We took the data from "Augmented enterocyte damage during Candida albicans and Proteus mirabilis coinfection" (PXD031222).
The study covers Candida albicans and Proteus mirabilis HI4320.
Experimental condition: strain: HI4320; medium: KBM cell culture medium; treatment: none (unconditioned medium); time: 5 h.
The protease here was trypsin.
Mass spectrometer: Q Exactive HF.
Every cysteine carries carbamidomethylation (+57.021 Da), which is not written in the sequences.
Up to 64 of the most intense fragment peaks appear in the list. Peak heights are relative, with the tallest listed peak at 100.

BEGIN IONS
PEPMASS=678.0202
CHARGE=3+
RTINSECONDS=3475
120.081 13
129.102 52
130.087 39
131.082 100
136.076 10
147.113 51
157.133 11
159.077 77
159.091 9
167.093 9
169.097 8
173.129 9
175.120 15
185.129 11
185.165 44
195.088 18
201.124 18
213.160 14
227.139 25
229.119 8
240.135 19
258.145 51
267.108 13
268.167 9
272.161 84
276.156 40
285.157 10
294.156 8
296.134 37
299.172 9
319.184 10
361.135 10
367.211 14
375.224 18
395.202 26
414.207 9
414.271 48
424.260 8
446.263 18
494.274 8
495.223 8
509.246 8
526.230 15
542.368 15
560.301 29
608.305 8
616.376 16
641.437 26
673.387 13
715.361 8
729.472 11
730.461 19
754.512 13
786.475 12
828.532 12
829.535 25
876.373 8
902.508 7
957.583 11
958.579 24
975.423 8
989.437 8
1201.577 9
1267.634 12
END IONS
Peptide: SALVTGHVNHDDLINAVEK - 99%
Modified residues: none
Theoretical neutral mass: 2031.0385 Da
Explained intensity: 63%
Backbone bonds with an ion: 10 of 18
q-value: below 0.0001
Species: Proteus mirabilis
Precursor neutral mass: 2031.039 Da
Explained peaks:
m/z 129.102: y1-H2O
m/z 130.087: y1-NH3
m/z 131.082: a2
m/z 147.113: y1
m/z 157.133: internal AL-CO
m/z 159.077: b2
m/z 167.093: internal GH-CO
m/z 173.129: internal VT-CO
m/z 185.129: internal AL
m/z 185.165: internal LV-CO
m/z 195.088: internal GH
m/z 201.124: internal VT
m/z 213.160: internal LV
m/z 229.119: internal DL
m/z 258.145: y2-H2O
m/z 272.161: b3
m/z 276.156: y2
m/z 285.157: internal NAV
m/z 294.156: internal GHV
m/z 296.134: internal TGH
m/z 299.172: internal INA
m/z 375.224: y3
m/z 395.202: internal VTGH
m/z 446.263: y4
m/z 560.301: y5
m/z 673.387: y6
m/z 786.475: y7
m/z 1267.634: y11